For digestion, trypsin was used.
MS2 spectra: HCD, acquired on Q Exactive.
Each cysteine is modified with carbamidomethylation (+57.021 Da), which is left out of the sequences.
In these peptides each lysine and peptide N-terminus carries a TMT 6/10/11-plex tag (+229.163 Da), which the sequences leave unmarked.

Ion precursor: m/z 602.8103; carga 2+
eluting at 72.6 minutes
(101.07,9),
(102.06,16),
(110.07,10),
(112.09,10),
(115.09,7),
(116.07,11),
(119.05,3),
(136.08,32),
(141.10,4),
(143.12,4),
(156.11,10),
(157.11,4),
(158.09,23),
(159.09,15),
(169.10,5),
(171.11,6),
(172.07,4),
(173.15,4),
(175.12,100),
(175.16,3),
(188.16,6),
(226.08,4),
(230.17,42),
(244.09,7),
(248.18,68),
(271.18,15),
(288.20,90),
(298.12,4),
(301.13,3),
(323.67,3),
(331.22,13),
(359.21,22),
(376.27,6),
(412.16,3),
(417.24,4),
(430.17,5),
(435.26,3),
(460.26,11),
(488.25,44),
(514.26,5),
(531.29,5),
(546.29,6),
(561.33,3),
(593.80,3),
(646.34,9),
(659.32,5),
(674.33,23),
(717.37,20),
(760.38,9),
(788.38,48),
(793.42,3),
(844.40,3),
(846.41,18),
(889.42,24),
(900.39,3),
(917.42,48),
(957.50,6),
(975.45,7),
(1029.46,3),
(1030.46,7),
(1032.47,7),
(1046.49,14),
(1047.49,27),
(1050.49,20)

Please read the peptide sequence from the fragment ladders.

The precursor sits at m/z 602.8103 with charge 2+, so the neutral mass is 1203.606 Da.

y ions: C-terminus first, starting mass water plus a proton (19.018):
y1 175.12: +156.10 = R
y2 288.20: +113.08 = L/I
y3 417.24: +129.04 = E
y4 531.29: +114.05 = N
y5 717.37: +186.08 = W
y6 846.41: +129.04 = E
Between the last y ion and the whole peptide (MH+): 358.20 = E with the terminal +229.16

Here is the b series, read from the N-terminus and starting from a proton (1.007):
b1 359.21: +358.20 = E with the terminal +229.16
b2 488.25: +129.04 = E
b3 674.33: +186.08 = W
b4 788.38: +114.05 = N
b5 917.42: +129.04 = E
MH+ minus water minus the last b ion: 269.18 = a gap that fits L/I + R (order open)

The spectrum matches EEWNEIR, whose calculated mass is 1203.609 Da. Caveat: nothing in these steps tells L from I.

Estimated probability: 0.99
Matched peaks:
175.12	y1
288.20	y2
417.24	y3
531.29	y4
717.37	y5
846.41	y6
359.21	b1
488.25	b2
674.33	b3
788.38	b4
917.42	b5
157.11	y1-H2O
158.09	y1-NH3
271.18	y2-NH3
514.26	y4-NH3
900.39	b5-NH3
331.22	a1
460.26	a2
646.34	a3
760.38	a4
889.42	a5
593.80	precursor-H2O^2
226.08	internal NE-H2O
244.09	internal NE
301.13	internal WN
412.16	internal EWN-H2O
430.17	internal EWN
102.06	imm. E
112.09	imm. R-NH3
159.09	imm. W
230.17	whole tag